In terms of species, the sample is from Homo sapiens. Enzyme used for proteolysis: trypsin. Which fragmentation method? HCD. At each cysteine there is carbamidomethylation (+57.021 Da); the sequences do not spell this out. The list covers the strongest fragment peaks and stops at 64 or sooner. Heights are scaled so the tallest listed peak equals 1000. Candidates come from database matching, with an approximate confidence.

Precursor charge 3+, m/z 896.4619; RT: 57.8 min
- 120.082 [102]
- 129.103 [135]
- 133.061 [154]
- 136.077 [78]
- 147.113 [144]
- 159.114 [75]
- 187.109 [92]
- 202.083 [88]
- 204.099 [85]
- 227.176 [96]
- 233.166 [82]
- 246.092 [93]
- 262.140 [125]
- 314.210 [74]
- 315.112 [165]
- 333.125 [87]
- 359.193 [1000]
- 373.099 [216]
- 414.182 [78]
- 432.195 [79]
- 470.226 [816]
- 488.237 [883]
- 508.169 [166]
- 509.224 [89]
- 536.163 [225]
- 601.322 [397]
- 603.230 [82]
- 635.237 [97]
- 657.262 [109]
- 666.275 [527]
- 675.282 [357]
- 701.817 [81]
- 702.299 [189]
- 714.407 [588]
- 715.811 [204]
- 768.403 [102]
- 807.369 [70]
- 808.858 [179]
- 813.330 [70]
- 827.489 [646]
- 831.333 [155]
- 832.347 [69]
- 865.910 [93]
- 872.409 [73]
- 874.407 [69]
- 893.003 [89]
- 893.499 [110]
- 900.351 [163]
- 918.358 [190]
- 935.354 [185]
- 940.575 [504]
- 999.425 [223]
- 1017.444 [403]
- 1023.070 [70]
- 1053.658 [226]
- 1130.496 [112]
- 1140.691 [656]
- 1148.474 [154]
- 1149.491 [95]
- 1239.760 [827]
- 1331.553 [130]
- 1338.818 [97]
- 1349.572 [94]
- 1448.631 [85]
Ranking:
  EDDKDVESVMNSVVSLLLILEPDK	99%
PTMs: none; Elemental formula: C116H195N27O43S; Error: +0.6 ppm; Intensity explained: 80%; Taxon: Homo sapiens; Residues whose order the peaks leave open: E1-D5, S8-V9, N11-S12
Peaks accounted for: y1-H2O 129.103, y1 147.113, int. SV-CO 159.114, int. SV 187.109, int. NS 202.083, int. LL 227.176, int. MN 246.092, y2 262.140, int. SLL 314.210, int. MNS-H2O 315.112, int. MNS 333.125, y3 359.193, int. SVMN 432.195, y4-H2O 470.226, y4 488.237, b9++ 509.224, y5 601.322, b5 603.230, b12-H2O++ 666.275, b12++ 675.282, b6 702.299, y6 714.407, b13-H2O++ 715.811, b15-H2O++ 808.858, b7-H2O 813.330, y7 827.489, b7 831.333, b16++ 874.407, b8-H2O 900.351, y8 940.575, b9-H2O 999.425, b9 1017.444, y9 1053.658, y10 1140.691, b10 1148.474, y11 1239.760, b12-H2O 1331.553, y12 1338.818, b12 1349.572, b13 1448.631